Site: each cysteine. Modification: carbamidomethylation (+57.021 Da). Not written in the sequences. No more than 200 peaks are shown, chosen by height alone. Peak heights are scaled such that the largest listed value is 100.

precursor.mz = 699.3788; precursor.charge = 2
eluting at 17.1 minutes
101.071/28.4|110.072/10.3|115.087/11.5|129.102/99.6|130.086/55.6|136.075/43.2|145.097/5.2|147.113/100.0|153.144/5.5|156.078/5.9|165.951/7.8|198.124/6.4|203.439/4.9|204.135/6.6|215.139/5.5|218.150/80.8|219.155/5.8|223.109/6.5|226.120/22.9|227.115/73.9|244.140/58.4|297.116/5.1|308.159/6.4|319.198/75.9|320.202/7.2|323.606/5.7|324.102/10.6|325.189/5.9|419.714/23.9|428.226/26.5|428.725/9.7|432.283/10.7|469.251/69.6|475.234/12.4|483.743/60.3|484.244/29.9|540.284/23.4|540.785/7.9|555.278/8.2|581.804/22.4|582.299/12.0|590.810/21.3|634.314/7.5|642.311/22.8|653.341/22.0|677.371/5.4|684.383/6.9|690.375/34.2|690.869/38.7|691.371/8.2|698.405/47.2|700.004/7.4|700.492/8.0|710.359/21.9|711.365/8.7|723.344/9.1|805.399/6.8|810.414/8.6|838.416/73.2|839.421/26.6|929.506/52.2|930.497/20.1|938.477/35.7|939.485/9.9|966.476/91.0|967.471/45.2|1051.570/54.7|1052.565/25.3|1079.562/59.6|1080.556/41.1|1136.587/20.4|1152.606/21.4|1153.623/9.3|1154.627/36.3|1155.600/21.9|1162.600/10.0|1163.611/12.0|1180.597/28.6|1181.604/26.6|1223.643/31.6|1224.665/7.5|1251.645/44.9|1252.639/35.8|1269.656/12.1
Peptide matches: {"SRPQPSGQQLTAK": 0.99}
Modifications: none | Chemical formula: C58H100N20O20 | Theoretical neutral mass: 1396.7423 Da | Intensity explained: 81% | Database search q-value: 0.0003 | Neutral mass: 1396.743 Da
Peak annotations: 101.071 imm Q | 129.102 y1-18 | 130.086 y1-17 | 147.113 y1 | 198.124 internal PQ-28 | 215.139 internal LT | 218.150 y2 | 219.155 y2 M+1 | 226.120 internal PQ | 227.115 b2-17 | 244.140 b2 | 319.198 y3 | 320.202 y3 M+1 | 419.714 b8^2 | 432.283 y4 | 469.251 b4 | 483.743 b9^2 | 484.244 b9^2 M+1 | 540.284 b10^2 | 540.785 b10^2 M+1 | 581.804 b11-18^2 | 590.810 b11^2 | 653.341 b6 | 690.375 precursor-18^2 | 690.869 precursor-17^2 | 691.371 precursor-17^2 M+1 | 710.359 b7 | 711.365 b7 M+1 | 838.416 b8 | 839.421 b8 M+1 | 929.506 y9 | 938.477 a9 | 939.485 a9 M+1 | 966.476 b9 | 967.471 b9 M+1 | 1051.570 a10 | 1052.565 a10 M+1 | 1079.562 b10 | 1080.556 b10 M+1 | 1152.606 a11 | 1154.627 y11 | 1162.600 b11-18 | 1163.611 b11-18 M+1 | 1180.597 b11 | 1181.604 b11 M+1 | 1223.643 a12 | 1251.645 b12 | 1252.639 b12 M+1

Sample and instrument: This one is from Bacillus amyloliquefaciens. Experimental condition: strain: Ba168 (CGMCC 6462); material: culture supernatant proteins; medium: inorganic nitrogen medium (glucose, ammonium sulfate); time: 72 h; extract: ammonium sulfate precipitate, tryptic digest. Cleavage enzyme: trypsin. Data were collected on Q Exactive.